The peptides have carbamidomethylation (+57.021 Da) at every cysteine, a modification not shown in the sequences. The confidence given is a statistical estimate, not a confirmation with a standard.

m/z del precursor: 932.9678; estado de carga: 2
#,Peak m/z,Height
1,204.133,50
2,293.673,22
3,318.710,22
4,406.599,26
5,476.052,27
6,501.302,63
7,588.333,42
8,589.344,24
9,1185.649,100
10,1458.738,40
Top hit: DKYGSEPNVSTVSPTVGK - probable, 90%
Elemental formula: C80H129N21O30
Precursor error: -0.2 ppm
Bond coverage: 5 of 17
Neutral mass: 1863.921 Da
Order not shown by the fragments: D1-Y3, G4-E6, P7-V12, P14-V16, G17-K18
Ions assigned:
1185.649: y12
501.302: y5
204.133: y2
588.333: y6
1458.738: y15

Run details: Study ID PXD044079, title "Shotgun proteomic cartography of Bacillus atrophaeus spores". Origin (species): Bacillus atrophaeus ATCC 9372. Sample details: strain: ATCC 9372; material: spores; extract: SDS-PAGE single band, trypsin digest. Proteins were digested with trypsin. Instrument of acquisition: Q Exactive HF.